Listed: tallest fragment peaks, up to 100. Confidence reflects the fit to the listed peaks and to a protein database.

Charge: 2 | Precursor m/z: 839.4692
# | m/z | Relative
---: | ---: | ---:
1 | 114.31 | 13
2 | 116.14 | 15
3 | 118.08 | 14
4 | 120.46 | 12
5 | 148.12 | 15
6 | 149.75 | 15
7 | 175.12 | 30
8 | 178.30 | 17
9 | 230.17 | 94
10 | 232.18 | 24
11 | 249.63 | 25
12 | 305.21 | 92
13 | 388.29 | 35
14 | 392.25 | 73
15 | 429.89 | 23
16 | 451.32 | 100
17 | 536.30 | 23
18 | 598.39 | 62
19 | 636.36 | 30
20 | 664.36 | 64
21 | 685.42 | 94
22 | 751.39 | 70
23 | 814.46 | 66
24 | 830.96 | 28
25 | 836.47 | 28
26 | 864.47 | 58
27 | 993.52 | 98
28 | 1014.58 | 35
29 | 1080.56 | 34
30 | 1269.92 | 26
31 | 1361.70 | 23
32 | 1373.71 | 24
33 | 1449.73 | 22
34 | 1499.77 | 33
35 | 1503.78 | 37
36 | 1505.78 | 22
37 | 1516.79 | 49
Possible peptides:
1. (tmtpro)-SSGQSLESFK(tmtpro) (confident, 99%)
Monoisotopic mass: 1676.9230 Da
Precursor error: +0.5 ppm
Source protein: Myosin-binding protein C, fast-type (Mybpc2, Q5XKE0)
Location: 156-165
Taxon: Mus musculus
Neutral mass: 1676.924 Da
Peptide ends: one end was not made by the enzyme
Ion assignments:
m/z 451.32: y1
m/z 993.52: b7
m/z 685.42: y3
m/z 305.21: tag ion
m/z 392.25: b1
m/z 751.39: b5
m/z 814.46: y4
m/z 664.36: b4
m/z 598.39: y2
m/z 864.47: b6
m/z 1014.58: y6
m/z 1080.56: b8
m/z 636.36: a4
m/z 830.96: precursor-NH3++
m/z 536.30: b3

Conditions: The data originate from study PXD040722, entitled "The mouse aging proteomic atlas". The biological source of the sample is Mus musculus. The sample: strain: C57BL/6J; genotype: wild type; mixed in run: ages 6, 15, 24 and 30 months. Digested with trypsin. Data acquired on Orbitrap Fusion Lumos.